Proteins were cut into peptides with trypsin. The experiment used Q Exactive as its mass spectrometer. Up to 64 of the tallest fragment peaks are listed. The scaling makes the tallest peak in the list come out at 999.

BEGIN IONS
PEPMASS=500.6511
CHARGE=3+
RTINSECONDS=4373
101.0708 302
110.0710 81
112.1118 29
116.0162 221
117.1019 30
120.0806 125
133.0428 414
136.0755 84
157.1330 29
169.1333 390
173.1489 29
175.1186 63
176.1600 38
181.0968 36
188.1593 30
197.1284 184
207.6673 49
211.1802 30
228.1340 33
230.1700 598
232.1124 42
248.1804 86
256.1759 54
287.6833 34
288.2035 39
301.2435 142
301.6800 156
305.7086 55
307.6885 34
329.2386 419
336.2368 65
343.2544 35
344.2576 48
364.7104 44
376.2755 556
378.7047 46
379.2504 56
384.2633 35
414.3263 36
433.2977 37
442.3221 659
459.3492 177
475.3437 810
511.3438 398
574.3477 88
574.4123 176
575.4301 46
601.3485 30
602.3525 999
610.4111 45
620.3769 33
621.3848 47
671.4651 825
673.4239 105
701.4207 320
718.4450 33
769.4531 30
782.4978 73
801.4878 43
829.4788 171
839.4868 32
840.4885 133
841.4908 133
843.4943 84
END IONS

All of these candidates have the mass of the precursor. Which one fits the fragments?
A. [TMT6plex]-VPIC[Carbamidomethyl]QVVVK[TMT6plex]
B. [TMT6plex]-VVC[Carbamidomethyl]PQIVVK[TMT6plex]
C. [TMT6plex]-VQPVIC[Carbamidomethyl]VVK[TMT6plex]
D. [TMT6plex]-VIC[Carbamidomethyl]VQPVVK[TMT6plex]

Candidate D, [TMT6plex]-VIC[Carbamidomethyl]VQPVVK[TMT6plex]. b and y ions matched in the spectrum: 4 for A, 5 for B, 4 for C and 10 for D.

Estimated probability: 0.99
What each peak is:
m/z 376.28: y1
m/z 475.34: y2
m/z 574.41: y3
m/z 671.47: y4
m/z 336.24: y4++
m/z 329.24: b1
m/z 442.32: b2
m/z 602.35: b3
m/z 701.42: b4
m/z 829.48: b5
m/z 782.50: y5-NH3
m/z 301.24: a1
m/z 414.33: a2
m/z 673.42: a4
m/z 801.49: a5
m/z 169.13: PV-CO internal
m/z 197.13: PV internal
m/z 228.13: VQ internal
m/z 101.07: immonium Q
m/z 133.04: immonium C(cam)
m/z 230.17: cleaved tag